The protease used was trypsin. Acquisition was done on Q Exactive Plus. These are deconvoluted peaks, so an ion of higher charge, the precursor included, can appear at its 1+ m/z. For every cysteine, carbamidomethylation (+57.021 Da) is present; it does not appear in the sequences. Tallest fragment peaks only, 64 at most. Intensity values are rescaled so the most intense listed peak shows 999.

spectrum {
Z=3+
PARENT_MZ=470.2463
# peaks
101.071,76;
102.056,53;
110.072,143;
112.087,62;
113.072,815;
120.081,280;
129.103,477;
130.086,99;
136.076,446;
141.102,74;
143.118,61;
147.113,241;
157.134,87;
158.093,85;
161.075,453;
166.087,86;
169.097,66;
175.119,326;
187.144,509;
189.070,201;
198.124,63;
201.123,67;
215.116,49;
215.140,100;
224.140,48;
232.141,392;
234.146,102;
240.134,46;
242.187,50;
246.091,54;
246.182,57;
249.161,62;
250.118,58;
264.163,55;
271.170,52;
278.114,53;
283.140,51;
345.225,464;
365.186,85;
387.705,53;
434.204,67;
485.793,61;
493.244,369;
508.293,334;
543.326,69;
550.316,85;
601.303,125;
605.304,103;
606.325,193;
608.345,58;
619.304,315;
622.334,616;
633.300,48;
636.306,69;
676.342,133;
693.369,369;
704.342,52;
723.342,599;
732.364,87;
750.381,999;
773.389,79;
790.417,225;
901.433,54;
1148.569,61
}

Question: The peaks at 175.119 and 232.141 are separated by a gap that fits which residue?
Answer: Observed difference: 57.022. Matching residue: glycine (G). Residue mass: 57.021.

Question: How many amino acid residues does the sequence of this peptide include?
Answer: A total of 12 residues.

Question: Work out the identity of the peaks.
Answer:
175.12 → y1 +R
232.14 → y2 +G
345.23 → y3 +I
508.29 → y4 +Y
622.33 → y5 +N
693.37 → y6 +A
790.42 → y7 +P
242.19 → b2 +LK
619.30 → b5 +EM[+15.9949]T
901.43 → b8 +PAN
158.09 → y1-NH3
215.12 → y2-NH3
605.30 → y5-NH3
676.34 → y6-NH3
773.39 → y7-NH3
601.30 → b5-H2O
283.14 → internal PAN
102.06 → E immonium
112.09 → R-NH3 immonium
136.08 → Y immonium

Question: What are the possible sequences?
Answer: LKEM[+15.9949]TPANYIGR (98%)

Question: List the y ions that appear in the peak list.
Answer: y1, y2, y3, y4, y5, y6 and y7.

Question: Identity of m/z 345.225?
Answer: The ion at m/z 345.225 is y3, corresponding to the last 3 residues (IGR), charge 1+.

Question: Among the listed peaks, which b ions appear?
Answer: b2, b5 and b8.